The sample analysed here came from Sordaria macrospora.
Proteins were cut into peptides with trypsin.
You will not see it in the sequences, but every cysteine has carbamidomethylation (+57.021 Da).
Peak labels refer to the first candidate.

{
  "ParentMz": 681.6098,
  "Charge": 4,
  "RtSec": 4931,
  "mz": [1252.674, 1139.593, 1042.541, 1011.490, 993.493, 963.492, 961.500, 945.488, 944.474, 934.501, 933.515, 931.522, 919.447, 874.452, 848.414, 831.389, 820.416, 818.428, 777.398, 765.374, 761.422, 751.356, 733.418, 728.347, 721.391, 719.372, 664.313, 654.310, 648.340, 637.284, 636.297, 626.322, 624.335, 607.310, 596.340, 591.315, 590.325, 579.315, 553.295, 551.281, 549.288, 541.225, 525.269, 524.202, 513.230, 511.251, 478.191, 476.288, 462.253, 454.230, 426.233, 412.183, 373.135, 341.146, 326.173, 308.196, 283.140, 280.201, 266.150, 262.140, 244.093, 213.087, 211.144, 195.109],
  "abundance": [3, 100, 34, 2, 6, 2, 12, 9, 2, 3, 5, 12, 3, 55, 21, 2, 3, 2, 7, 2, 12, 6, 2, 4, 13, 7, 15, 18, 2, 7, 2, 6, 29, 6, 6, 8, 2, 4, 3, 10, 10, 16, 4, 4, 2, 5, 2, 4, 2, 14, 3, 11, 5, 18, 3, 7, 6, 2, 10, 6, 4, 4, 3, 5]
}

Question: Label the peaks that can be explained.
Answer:
211.144	LP internal
213.087	PD internal
244.093	DQ internal
262.140	y2
266.150	PPA internal
283.140	PAN internal
308.196	LPP internal
326.173	PID internal
341.146	PDQ internal
373.135	NEE internal
412.183	APDQ internal
454.230	PDQL internal
462.253	y4
476.288	PPLPA internal
511.251	b5
541.225	PANEE internal
549.288	y5
551.281	PDQLP internal
590.325	PPLPAN internal
591.315	PPAPID internal
596.340	a6
607.310	b6-NH3
624.335	b6
654.310	PANEEL internal
664.313	y6
721.391	b7
777.398	y7
874.452	y8
931.522	b9
945.488	y9
1042.541	y10
1139.593	y11
1252.674	y12

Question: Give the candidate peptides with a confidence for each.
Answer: VAPDQLPPLPANEELPPAPIDSSIDK (0.99)

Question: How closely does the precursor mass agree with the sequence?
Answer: The error is +1.3 ppm relative to the theoretical m/z of 681.6089.

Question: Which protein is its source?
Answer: Inorganic pyrophosphatase (SMACR_00229, A0A8S9A903), residues 345 to 370.

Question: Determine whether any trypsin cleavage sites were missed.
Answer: None present.